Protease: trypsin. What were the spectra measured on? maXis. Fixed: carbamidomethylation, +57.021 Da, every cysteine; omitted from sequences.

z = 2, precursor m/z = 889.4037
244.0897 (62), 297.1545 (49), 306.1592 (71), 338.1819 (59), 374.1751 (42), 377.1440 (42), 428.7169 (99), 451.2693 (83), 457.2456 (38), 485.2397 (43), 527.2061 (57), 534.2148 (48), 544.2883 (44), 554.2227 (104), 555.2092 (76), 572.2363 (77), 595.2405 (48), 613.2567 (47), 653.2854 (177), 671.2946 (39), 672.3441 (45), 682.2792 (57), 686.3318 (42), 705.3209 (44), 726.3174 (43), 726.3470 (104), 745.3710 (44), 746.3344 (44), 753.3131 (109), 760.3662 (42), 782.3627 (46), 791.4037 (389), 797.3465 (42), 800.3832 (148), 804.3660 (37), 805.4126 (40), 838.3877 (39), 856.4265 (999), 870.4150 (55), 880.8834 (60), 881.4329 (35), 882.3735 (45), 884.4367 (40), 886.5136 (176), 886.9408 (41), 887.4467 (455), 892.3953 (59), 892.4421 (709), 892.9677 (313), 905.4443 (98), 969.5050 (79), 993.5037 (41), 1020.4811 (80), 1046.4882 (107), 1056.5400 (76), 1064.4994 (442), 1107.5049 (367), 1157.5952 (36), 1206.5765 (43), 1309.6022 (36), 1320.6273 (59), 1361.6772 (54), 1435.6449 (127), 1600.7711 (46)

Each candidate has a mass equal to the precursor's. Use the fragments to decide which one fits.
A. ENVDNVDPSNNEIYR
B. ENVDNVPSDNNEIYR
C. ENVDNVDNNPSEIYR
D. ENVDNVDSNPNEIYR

D, namely ENVDNVDSNPNEIYR.

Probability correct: 0.99
Assigned peaks: 338.1819 -> y2 | 451.2693 -> y3 | 791.4037 -> y6 | 905.4443 -> y7 | 1107.5049 -> y9 | 1206.5765 -> y10 | 1320.6273 -> y11 | 1435.6449 -> y12 | 244.0897 -> b2 | 572.2363 -> b5 | 671.2946 -> b6 | 887.4467 -> y7-H2O | 554.2227 -> b5-H2O | 555.2092 -> b5-NH3 | 653.2854 -> b6-H2O | 880.8834 -> p-NH3 2+